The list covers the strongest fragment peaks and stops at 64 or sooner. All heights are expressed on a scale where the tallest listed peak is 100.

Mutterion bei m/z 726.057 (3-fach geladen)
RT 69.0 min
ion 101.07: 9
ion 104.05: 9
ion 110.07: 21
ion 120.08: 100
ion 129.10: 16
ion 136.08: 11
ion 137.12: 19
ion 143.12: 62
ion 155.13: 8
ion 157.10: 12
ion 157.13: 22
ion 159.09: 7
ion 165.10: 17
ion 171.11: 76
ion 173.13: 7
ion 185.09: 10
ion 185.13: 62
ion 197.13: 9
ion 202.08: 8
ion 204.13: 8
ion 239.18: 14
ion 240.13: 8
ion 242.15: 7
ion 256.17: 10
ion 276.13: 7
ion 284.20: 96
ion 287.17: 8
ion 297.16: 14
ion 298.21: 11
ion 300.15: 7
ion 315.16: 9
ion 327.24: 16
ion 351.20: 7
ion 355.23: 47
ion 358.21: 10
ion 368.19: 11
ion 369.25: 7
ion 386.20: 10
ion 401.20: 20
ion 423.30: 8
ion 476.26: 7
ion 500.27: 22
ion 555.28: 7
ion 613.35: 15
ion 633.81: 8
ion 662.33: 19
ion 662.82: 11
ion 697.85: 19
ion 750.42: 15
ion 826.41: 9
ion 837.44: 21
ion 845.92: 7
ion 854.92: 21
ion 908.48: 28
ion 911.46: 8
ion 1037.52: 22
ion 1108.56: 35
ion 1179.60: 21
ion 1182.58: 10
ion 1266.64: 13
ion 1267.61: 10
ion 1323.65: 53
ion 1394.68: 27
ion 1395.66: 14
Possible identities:
#1 AVLALGGSLAGSAAEASHLVTDR(+10): 0.99
Elemental formula: C86[13C]6H156N24[15N]4O32; Matched intensity: 65%; Bonds covered: 19 of 22; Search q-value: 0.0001; Source protein: Mediator of DNA damage checkpoint protein 1 (MDC1, Q14676); Protein positions: 1908-1930; Species: Homo sapiens; Observed mass: 2175.149 Da
Labelled peaks: y(1)+ 185.13, y(2)+ 300.15, y(3)+ 401.20, y(4)+ 500.27, y(5)+ 613.35, y(6)+ 750.42, y(7)+ 837.44, y(8)+ 908.48, y(9)+ 1037.52, y(10)+ 1108.56, y(11)+ 1179.60, y(12)+ 1266.64, y(12)++ 633.81, y(13)+ 1323.65, y(13)++ 662.33, y(14)+ 1394.68, y(14)++ 697.85, y(17)++ 826.41, y(18)++ 854.92, y(19)++ 911.46, b(2)+ 171.11, b(3)+ 284.20, b(4)+ 355.23, y(18)-H2O++ 845.92, a(2)+ 143.12, a(4)+ 327.24, GGS internal 202.08, ALG internal 242.15, LAL internal 298.21, LGGS internal 315.16, Imm-H 110.07

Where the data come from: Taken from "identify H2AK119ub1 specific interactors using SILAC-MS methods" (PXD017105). Sample organism: Homo sapiens. The sample: strain: HEK293T; material: nuclear extract pull-down; extract: mononucleosome pull-down, in-gel digest; bait: H2AK119ub1 mononucleosome and unmodified H2A mononucleosome mixed. Digestion protease: trypsin. The mass spectrometer used was Q Exactive, with HCD as the fragmentation method.